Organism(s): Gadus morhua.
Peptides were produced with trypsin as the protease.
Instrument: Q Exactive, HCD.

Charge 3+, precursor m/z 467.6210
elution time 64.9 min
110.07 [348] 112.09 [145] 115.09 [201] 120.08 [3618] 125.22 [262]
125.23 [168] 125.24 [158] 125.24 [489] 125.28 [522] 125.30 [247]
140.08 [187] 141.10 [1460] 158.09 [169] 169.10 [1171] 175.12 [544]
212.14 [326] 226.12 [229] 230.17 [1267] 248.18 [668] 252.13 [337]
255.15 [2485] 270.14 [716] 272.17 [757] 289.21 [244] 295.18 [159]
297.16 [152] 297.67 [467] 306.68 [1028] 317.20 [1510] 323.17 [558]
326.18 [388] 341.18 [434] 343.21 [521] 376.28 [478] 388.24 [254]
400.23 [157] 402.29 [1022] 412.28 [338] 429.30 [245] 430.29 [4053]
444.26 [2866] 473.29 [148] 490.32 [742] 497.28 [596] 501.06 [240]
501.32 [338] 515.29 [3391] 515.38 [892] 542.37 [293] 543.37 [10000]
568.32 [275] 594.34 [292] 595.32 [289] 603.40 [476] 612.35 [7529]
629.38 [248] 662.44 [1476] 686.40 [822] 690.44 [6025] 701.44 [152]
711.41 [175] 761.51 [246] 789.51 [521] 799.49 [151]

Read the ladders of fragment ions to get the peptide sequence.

Precursor record: m/z 467.6210 | charge 3+ | neutral mass 1399.841 Da.

y series, reading in from the C-terminus, initial value water plus a proton (19.018):
y1 175.12: +156.10 = R
y2 272.17: +97.05 = P
y3 343.21: +71.04 = A
y4 444.26: +101.05 = T
y5 515.29: +71.03 = A
y6 612.35: +97.06 = P
y7 711.41: +99.06 = V
Whole peptide (MH+) minus the last y ion: 689.44 = a gap of unknown composition

Starting from a proton (1.007), the b series reads from the N-terminus:
b1 317.20: +316.19 = S with the terminal +229.16
b2 430.29: +113.09 = L/I
b3 543.37: +113.08 = L/I
b4 690.44: +147.07 = F
b5 789.51: +99.07 = V

The sequence assigned to this spectrum is [+229.1629]-SILFVPATAPR, and its computed mass is 1399.839 Da. The steps do not tell L from I, so the letters chosen there are not shown by the ladders.

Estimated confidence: high
Annotation: imm R-NH3 = 112.09, imm F = 120.08, PA-CO internal = 141.10, y_1-NH3 = 158.09, PA internal = 169.10, y_1 = 175.12, intact tag = 230.17, PAT-H2O internal = 252.13, y_2-NH3 = 255.15, PAT internal = 270.14, y_2 = 272.17, a_1 = 289.21, y_6-H2O²⁺ = 297.67, y_6²⁺ = 306.68, b_1 = 317.20, y_3-NH3 = 326.18, PATA internal = 341.18, y_3 = 343.21, a_2 = 402.29, b_2-H2O = 412.28, b_2 = 430.29, y_4 = 444.26, y_5-H2O = 497.28, y_5 = 515.29, a_3 = 515.38, b_3 = 543.37, y_6-H2O = 594.34, y_6-NH3 = 595.32, y_6 = 612.35, a_4 = 662.44, b_4 = 690.44, y_7 = 711.41, a_5 = 761.51, b_5 = 789.51